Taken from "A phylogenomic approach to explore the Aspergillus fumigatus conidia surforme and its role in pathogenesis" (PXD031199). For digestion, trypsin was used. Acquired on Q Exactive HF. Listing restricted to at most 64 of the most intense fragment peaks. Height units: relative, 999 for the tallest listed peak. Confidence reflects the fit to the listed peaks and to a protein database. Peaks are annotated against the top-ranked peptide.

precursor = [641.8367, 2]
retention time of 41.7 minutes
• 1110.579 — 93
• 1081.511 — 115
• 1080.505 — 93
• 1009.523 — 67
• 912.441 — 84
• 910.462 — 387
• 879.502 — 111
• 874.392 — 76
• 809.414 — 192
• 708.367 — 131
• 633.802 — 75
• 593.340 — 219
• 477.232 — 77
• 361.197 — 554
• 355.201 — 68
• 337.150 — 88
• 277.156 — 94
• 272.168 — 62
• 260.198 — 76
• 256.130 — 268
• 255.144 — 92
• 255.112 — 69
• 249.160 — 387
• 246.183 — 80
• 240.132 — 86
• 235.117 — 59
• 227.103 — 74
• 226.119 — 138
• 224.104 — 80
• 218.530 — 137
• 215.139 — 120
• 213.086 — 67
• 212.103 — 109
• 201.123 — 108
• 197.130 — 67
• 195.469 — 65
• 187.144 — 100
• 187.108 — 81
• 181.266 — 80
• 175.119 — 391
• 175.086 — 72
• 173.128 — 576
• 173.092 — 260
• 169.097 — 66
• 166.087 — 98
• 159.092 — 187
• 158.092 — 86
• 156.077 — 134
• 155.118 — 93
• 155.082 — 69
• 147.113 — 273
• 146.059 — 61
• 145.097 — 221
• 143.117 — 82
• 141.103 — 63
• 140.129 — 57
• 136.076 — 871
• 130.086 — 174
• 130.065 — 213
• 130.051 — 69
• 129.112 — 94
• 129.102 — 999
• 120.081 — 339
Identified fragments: y(1) = 175.119; y(5) = 593.340; y(6) = 708.367; y(7) = 809.414; y(8) = 910.462; y(9) = 1009.523; y(10) = 1110.579; b(2) = 173.092; y(1)-17 = 158.092; b(2)-18 = 155.082; b(3)-18 = 256.130; b(4)-18 = 355.201; a(2) = 145.097; immonium R = 129.112; immonium Y = 136.076
Hits: {"TATVTTDLYAAR": 0.99}
PTMs: none
Monoisotopic mass: 1281.6565 Da
Precursor error: +1.8 ppm
Intensity explained: 33%
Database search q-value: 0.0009
Order not shown by the fragments: T1-A2, L8-A11